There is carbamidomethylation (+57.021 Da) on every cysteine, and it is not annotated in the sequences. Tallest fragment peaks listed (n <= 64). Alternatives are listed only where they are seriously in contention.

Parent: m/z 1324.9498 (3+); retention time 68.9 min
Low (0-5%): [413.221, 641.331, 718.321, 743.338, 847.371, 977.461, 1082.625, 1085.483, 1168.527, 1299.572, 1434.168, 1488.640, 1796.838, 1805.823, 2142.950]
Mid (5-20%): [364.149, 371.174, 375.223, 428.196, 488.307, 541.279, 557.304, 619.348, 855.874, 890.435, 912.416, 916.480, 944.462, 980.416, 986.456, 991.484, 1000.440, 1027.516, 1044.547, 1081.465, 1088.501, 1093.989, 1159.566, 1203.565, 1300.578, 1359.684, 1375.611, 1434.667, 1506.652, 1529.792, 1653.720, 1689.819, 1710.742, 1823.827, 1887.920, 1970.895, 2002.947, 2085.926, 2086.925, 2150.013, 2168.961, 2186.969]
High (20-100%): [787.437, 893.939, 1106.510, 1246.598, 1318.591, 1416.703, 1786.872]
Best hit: ETGIRFGETDPN(deam)GMFGLFDTPCIGLSDQEPAMLIDK 99%
Molecular formula: C173H266N42O59S3
Calculated mass: 3971.8267 Da
Precursor mass error: +0.2 ppm
Share of listed intensity explained: 92%
Protein match: NAD-reducing hydrogenase HoxS subunit alpha (hoxF, P22317)
Organism: Cupriavidus necator
Observed mass: 3971.828 Da
Order taken from the database: E1-R5, F6-E8, P30-A31, I34-K36
Ion assignments: 1106.510 is b10; 1416.703 is y13; 787.437 is y7; 1786.872 is y16; 1246.598 is y11; 893.939 is y16++; 1318.591 is b12; 1088.501 is b10-H2O; 2186.969 is b20; 488.307 is y4; 2086.925 is b19 M+1; 375.223 is y3; 1159.566 is y10; 1823.827 is b17; 1506.652 is b14; 1529.792 is y14; 1359.684 is y12; 1044.547 is y9; 1653.720 is b15; 2085.926 is b19; 916.480 is y8; 371.174 is int. PCI; 855.874 is b16++; 2002.947 is y18; 1970.895 is b18; 619.348 is y5; 890.435 is b8; 2168.961 is b20-H2O; 1434.667 is y26++ M+1; 1887.920 is y17; 1375.611 is b13; 991.484 is b9; 1027.516 is y9-NH3; 912.416 is b17++; 944.462 is y17++; 428.196 is int. PCIG; 364.149 is int. FDT; 1300.578 is b12-H2O; 1710.742 is b16; 557.304 is b5; 1093.989 is b20++; 2150.013 is y19; 1203.565 is b11; 541.279 is int. PCIGL; 1689.819 is y15; 413.221 is int. PAML; 1488.640 is b14-H2O; 1805.823 is b17-H2O; 641.331 is int. PAMLID; 1085.483 is b20-NH3++; 1434.168 is y26++

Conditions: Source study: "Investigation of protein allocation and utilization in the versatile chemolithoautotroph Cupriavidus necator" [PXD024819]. Source organism: Cupriavidus necator H16. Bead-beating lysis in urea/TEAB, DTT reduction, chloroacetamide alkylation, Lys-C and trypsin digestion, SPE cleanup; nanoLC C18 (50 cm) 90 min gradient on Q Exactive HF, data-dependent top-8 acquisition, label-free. Sample details: strain: H16 (DSM 428); genome: GCA_000009285.2; material: whole cells; setting: chemostat steady state; medium: minimal medium, ammonium limitation (fructose carbon source); dilution rate: 0.20 per hour. Protein digestion was performed with trypsin. The instrument was Q Exactive HF, and the fragmentation method was HCD.